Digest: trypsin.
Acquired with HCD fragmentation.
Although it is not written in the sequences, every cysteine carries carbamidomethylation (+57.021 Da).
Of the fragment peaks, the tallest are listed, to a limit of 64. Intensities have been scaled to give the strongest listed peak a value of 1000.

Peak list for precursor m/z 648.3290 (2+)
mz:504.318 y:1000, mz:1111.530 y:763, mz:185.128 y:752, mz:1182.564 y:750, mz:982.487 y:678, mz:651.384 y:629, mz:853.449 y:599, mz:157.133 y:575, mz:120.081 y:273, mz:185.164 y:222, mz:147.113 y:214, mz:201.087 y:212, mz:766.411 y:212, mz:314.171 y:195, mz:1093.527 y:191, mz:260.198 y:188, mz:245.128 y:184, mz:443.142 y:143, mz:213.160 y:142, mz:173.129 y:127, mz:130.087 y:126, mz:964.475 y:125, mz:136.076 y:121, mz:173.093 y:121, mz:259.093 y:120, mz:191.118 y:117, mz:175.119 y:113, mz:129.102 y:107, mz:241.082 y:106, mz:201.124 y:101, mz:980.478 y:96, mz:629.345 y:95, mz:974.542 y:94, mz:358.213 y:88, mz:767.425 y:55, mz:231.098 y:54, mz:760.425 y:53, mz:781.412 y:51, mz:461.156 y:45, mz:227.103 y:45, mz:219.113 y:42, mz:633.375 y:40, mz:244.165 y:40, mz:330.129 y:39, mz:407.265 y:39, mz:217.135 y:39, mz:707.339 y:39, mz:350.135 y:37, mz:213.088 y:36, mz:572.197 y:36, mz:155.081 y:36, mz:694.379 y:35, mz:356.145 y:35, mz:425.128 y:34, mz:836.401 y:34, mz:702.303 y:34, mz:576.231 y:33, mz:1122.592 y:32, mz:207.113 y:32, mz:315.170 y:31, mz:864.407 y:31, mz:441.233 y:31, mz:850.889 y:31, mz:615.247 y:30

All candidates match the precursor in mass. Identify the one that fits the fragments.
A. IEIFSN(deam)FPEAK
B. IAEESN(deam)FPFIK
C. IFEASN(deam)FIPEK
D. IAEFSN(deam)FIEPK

B, namely IAEESN(deam)FPFIK.

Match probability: 0.99
Assignments: y_4+ (504.318), y_9+ (1111.530), b_2+ (185.128), y_10+ (1182.564), y_8+ (982.487), y_5+ (651.384), y_7+ (853.449), a_2+ (157.133), imm F (120.081), y_1+ (147.113), int. AE (201.087), y_6+ (766.411), b_3+ (314.171), y_9-H2O+ (1093.527), y_2+ (260.198), int. FP (245.128), y_1-NH3+ (130.087), y_8-H2O+ (964.475), int. AE-CO (173.093), int. EE (259.093), y_1-H2O+ (129.102), int. EE-H2O (241.082), int. PFI (358.213), int. EE-CO (231.098), int. AEE (330.129), y_3+ (407.265), int. FP-CO (217.135), int. SN(deam)F (350.135)